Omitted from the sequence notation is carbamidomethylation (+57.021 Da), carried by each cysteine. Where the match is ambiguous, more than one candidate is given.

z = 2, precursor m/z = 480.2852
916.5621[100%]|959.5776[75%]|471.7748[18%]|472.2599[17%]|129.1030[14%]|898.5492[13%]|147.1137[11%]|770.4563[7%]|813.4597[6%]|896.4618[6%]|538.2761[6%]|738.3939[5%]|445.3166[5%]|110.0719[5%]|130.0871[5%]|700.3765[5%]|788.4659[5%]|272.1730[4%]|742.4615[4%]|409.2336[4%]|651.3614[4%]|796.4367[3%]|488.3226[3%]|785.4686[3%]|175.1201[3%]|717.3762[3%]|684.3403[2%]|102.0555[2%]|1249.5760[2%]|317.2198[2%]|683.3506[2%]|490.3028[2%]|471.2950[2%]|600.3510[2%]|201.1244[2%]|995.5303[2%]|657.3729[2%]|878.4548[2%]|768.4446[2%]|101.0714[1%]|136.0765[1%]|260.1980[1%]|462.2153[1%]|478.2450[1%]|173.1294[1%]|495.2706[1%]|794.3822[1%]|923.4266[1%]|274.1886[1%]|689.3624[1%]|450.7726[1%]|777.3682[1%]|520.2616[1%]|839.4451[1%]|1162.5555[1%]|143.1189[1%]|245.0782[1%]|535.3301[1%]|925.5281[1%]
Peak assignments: y1 = 147.11, y2 = 260.20, y3 = 317.22, y4 = 488.32, b6 = 700.38, b7 = 813.46, y1-H2O = 129.10, y1-NH3 = 130.09, y4-NH3 = 471.30, b6-NH3 = 683.35, b7-NH3 = 796.44, a7 = 785.47, precursor-NH3++ = 471.77
Proposed sequence: RLSDK[Carbamyl]GLK
Posterior probability: 75%
Observed mass: 958.556 Da

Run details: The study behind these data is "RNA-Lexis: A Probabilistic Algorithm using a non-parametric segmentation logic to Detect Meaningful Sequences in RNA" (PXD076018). The sample was obtained from Homo sapiens. The protein sample was treated with trypsin for digestion. The instrument in this experiment was Orbitrap Exploris 480. Fragment m/z values are singly charged equivalents where a charge could be assigned, and as recorded otherwise.